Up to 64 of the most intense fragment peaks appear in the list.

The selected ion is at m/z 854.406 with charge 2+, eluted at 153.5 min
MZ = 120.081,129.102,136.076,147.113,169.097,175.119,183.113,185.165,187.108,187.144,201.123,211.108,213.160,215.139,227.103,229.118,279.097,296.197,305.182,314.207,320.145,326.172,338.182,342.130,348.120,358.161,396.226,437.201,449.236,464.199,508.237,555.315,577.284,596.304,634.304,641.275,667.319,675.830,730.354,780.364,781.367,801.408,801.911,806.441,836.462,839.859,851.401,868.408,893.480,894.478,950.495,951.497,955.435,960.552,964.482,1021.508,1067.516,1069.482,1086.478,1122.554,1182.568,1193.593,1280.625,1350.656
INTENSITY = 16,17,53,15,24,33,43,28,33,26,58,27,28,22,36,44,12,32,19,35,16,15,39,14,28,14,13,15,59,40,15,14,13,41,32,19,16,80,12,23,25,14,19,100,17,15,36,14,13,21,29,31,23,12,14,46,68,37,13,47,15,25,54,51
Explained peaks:
120.08: imm F
201.12: a2+
211.11: b2-H2O+
229.12: b2+
320.15: y2+
326.17: int(VEP)
358.16: b3+
396.23: int(PALN)
437.20: b4-H2O+
464.20: y4+
508.24: b5-H2O+
577.28: y5+
634.30: y6+
667.32: y13-NH3++
675.83: y13++
781.37: y7+
868.41: y8+
955.44: y9+
1069.48: y10+
1182.57: y11+
1350.66: y13+
Proposed sequence: EVEPALNSSFGLGSK[Carboxymethyl]D
Posterior probability: 75%
Neutral mass: 1706.797 Da

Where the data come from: Sample details: organism: Synechococcus; treatment: cyanophage infection. Digestion protease: trypsin. MS2 spectra: HCD, acquired on Q Exactive.